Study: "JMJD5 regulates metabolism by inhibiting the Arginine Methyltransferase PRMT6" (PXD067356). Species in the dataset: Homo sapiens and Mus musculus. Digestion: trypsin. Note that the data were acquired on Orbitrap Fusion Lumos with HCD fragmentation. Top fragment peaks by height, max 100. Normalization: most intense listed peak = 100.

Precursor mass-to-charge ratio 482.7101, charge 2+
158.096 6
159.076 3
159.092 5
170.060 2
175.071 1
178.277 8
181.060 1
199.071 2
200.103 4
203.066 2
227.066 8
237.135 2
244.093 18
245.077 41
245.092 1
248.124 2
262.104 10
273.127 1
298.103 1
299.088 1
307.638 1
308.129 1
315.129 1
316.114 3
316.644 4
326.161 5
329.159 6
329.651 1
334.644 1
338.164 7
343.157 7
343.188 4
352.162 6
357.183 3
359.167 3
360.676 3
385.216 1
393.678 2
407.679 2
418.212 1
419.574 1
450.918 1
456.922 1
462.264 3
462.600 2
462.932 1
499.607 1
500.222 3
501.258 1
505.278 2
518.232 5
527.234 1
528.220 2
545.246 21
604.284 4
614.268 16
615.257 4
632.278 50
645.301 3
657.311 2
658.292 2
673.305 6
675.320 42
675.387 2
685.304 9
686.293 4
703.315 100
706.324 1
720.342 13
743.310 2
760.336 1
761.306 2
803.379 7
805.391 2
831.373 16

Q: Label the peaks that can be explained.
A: 159.08 = int. SA, 159.09 = Imm-W, 175.07 = int. SD-CO, 200.10 = int. AQ, 203.07 = int. SD, 244.09 = y2-H2O, 245.08 = y2-NH3, 262.10 = y2, 273.13 = b4(2+), 307.64 = b5-H2O(2+), 308.13 = b5-NH3(2+), 315.13 = y3-H2O, 316.11 = y3-NH3, 316.64 = b5(2+), 326.16 = b2-NH3, 343.16 = b6-H2O(2+), 343.19 = b2, 352.16 = b6(2+), 359.17 = int. RSD, 407.68 = b7-NH3(2+), 527.23 = b4-H2O, 528.22 = b4-NH3, 545.25 = b4, 604.28 = a5, 614.27 = b5-H2O, 615.26 = b5-NH3, 632.28 = b5, 675.32 = a6, 685.30 = b6-H2O, 686.29 = b6-NH3, 703.32 = b6, 761.31 = y7-NH3, 803.38 = a7, 831.37 = b7

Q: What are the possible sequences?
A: WRSDSAQD [98%]

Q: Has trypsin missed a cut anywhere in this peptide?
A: Count: 1. Location: after R2.

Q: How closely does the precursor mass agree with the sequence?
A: Calc. m/z 482.7096, error +1.1 ppm.